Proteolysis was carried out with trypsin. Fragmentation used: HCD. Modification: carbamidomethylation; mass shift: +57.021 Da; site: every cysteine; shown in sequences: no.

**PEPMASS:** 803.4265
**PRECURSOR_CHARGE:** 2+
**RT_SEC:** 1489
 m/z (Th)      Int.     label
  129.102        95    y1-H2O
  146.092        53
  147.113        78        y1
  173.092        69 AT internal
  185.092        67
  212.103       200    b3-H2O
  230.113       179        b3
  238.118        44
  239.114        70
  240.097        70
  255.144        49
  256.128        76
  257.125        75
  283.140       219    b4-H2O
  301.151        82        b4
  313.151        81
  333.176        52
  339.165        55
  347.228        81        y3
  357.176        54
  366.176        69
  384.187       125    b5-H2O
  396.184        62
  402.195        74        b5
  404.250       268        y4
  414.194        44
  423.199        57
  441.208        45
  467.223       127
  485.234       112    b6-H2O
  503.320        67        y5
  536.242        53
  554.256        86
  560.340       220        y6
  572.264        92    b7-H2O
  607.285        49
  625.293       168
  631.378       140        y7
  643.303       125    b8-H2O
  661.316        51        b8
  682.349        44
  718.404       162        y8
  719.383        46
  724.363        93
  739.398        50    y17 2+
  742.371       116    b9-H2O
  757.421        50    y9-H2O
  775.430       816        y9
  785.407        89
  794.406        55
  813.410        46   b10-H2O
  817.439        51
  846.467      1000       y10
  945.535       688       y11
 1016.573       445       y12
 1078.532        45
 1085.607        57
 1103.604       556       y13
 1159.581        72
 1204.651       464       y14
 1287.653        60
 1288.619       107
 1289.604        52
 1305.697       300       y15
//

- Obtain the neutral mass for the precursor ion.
  1604.838 Da = 2 × (m/z − 1.00728).

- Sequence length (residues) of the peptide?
  Its length is 19 residues.

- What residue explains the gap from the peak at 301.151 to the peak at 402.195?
  Between the peaks lies a gap of 101.044, matching threonine (T), for which the residue mass is 101.048.

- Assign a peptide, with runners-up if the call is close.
  GATATTSAVAGSAGVGSLK
Chance of being right: 0.99
Other possibilities: none close

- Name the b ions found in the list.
  b3, b4, b5 and b8.

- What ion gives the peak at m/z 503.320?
  The signal at m/z 503.320 is annotated y5: the last 5 residues (VGSLK), charge 1+.

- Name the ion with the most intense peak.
  The peak at m/z 846.467 is assigned to y10, which represents the last 10 residues (AGSAGVGSLK), charge 1+.